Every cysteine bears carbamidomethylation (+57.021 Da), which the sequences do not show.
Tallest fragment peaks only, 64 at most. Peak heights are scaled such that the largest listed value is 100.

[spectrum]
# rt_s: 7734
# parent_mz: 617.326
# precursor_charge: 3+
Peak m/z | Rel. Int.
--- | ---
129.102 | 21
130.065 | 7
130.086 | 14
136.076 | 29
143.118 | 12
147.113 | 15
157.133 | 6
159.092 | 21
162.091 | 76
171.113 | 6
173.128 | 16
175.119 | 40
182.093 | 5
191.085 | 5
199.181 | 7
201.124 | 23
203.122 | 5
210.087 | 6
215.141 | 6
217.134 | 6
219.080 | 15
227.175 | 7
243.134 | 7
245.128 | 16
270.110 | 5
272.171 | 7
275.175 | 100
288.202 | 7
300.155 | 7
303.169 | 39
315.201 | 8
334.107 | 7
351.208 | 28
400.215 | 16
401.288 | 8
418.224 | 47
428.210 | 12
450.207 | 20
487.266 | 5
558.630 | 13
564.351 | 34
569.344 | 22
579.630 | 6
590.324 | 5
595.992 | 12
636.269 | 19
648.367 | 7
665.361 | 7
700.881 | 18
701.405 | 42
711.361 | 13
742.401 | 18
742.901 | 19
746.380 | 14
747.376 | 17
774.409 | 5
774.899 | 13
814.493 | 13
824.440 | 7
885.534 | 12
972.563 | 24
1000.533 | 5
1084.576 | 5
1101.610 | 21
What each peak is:
175.119  y1 +R
288.202  y2 +L
401.288  y3 +I
564.351  y4 +Y
701.405  y5 +H
351.208  y5++
814.493  y6 +L
885.534  y7 +A
972.563  y8 +S
1101.610  y9 +E
665.361  y11++ +DL
700.881  y12++ +A
774.409  y13++ +M[Oxidation]
303.169  b2 +[Delta:H(2)C(2)]-IY
450.207  b3 +M[Oxidation]
636.269  b5 +AD
1084.576  y9-NH3
742.401  y13-CH4SO++
275.175  a2
595.992  precursor-CH4SO+++
191.085  internal M[Oxidation]A-CO
199.181  internal IL-CO
215.141  internal LE-CO
219.080  internal M[Oxidation]A
227.175  internal IL
243.134  internal LE
300.155  internal ADL
334.107  internal M[Oxidation]AD
136.076  imm. Y
742.901  y13-CH4SO++ M+1
Best match: [Delta:H(2)C(2)]-IYM[Oxidation]ADLESALHYILR (90%)
PTMs: an acetaldehyde adduct on the N-terminus and oxidation on M3
Calculated mass: 1848.9444 Da
Cleavages seen: 13 of 14
From protein: Sulfhydryl oxidase 1 (QSOX1, O00391)
Observed mass: 1848.956 Da

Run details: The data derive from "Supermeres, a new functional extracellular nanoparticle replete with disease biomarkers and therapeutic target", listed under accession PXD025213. The sample derives from Homo sapiens. Ultracentrifugation and iodixanol gradient isolation, RIPA lysis, SDS-PAGE gel run-in, in-gel trypsin digestion, C18 nanoLC 180 min gradient, Q Exactive Plus data-dependent MS/MS. The peptides come from proteins digested with trypsin. The mass spectrometer used was Q Exactive Plus, with HCD as the fragmentation method.